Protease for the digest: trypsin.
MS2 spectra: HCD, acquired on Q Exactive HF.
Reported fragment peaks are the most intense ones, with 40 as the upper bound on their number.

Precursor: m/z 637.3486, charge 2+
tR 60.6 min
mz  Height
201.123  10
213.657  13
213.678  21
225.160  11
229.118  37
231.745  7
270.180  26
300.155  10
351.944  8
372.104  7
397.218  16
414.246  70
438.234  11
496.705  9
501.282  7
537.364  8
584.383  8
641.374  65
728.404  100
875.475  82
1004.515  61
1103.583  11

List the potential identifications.
GIVEFSGK[+42.0106]PAAR
Match confidence: very high, 99%
Next best: none in contention

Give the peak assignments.
201.123 -> VE-CO internal, 229.118 -> VE internal, 270.180 -> b3, 397.218 -> y4-NH3, 414.246 -> y4, 438.234 -> y8^2, 641.374 -> y6, 728.404 -> y7, 875.475 -> y8, 1004.515 -> y9, 1103.583 -> y10

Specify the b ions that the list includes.
b3.

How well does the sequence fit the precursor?
The mass error is 0.0 ppm, as the calculated m/z is 637.3486.